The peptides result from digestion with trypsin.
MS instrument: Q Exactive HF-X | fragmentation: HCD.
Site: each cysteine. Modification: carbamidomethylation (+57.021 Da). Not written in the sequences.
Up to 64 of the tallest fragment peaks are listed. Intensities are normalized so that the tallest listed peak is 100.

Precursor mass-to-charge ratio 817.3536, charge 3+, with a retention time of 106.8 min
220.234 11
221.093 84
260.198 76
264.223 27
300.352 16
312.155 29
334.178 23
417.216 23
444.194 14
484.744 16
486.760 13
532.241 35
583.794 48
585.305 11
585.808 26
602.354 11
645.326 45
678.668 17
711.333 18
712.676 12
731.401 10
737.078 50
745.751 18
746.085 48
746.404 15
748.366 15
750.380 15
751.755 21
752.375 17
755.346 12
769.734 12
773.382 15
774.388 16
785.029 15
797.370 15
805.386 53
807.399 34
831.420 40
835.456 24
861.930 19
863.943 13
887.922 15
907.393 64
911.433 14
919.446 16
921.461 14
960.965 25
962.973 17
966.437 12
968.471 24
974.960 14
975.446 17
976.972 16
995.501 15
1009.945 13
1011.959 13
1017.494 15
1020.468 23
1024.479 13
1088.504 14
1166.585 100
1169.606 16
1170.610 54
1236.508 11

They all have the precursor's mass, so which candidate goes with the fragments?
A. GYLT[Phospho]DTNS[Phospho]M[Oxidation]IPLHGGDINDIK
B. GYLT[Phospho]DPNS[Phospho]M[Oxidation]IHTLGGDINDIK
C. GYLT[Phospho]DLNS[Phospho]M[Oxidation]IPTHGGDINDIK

C, i.e. GYLT[Phospho]DLNS[Phospho]M[Oxidation]IPTHGGDINDIK.

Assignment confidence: high, 99%
Identified fragments:
b2: 221.09
y2: 260.20
b3: 334.18
b4-H3PO4: 417.22
y9^2: 484.74
b5-H3PO4: 532.24
y11^2: 583.79
y5: 602.35
b6-H3PO4: 645.33
y14-H3PO4^2: 748.37
y7: 774.39
y15-H3PO4^2: 805.39
y8: 831.42
y16-H3PO4^2: 861.93
y17-H3PO4^2: 919.45
y9: 968.47
y18-H3PO4^2: 1009.95
y11: 1166.59